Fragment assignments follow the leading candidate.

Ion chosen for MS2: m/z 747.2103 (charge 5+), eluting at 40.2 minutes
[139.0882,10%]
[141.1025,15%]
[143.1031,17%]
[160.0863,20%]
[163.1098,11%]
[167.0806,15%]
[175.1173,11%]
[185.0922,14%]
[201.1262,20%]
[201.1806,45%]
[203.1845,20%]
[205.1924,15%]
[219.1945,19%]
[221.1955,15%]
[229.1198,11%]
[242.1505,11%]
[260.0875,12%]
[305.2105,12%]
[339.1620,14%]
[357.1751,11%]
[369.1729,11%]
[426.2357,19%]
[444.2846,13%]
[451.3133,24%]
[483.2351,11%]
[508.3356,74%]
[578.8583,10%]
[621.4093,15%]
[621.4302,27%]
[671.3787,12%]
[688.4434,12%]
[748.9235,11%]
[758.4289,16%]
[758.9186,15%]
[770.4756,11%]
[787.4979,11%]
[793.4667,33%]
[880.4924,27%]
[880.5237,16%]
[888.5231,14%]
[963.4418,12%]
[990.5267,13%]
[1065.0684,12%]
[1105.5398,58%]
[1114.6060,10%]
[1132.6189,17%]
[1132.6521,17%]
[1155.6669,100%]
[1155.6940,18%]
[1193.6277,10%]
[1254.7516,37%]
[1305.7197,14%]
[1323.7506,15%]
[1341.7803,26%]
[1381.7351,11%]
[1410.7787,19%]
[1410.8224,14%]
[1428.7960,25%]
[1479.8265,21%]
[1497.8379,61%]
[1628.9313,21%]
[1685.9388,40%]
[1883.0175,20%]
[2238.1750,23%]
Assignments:
- internal PS-H2O, 167.0806
- internal PS, 185.0922
- internal LQ, 242.1505
- internal SGD, 260.0875
- intact tag, 305.2105
- internal EVQ-H2O, 339.1620
- internal EVQ, 357.1751
- internal PGVD, 369.1729
- y1, 451.3133
- y2, 508.3356
- y3, 621.4302
- b11²⁺, 671.3787
- b4, 688.4434
- b13²⁺, 758.4289
- b5-NH3, 770.4756
- b5, 787.4979
- y5, 793.4667
- y6, 880.4924
- y7-H2O, 990.5267
- b20²⁺, 1065.0684
- b21²⁺, 1114.6060
- b9, 1155.6669
- b10, 1254.7516
- y10, 1305.7197
- b11-H2O, 1323.7506
- b11, 1341.7803
- b12-H2O, 1410.8224
- b12, 1428.7960
- b13-H2O, 1497.8379
- b14, 1628.9313
- b15, 1685.9388
- b18-H2O, 1883.0175
First choice: (itraq8)-GGIRVPGVDVSSSLGAGSVEVQAPSLQSGDIGK(itraq8)
P(correct): 0.99
Mods: an iTRAQ 8-plex tag on the N-terminus and an iTRAQ 8-plex tag on K33
Calculated mass: 3731.0315 Da
Error: -4.4 ppm
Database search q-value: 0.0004
Source protein: AHNAK nucleoprotein (Ahnak, E9Q616)
Protein's organism: Mus musculus
Precursor neutral mass: 3731.015 Da

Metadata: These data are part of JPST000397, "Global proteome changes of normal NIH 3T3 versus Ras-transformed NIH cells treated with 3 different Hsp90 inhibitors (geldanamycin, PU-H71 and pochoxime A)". Species of origin: Mus musculus. Sample details: material: cultured fibroblast cells; time: 24 h treatment; medium: DMEM with 10% fetal bovine serum; mixed in run: normal NIH-3T3 and Ras-transformed NIH-3T3 cells treated with vehicle (DMSO), geldanamycin, PU-H71 or pochoxime A. The sample was digested using trypsin. Measured on TripleTOF 5600.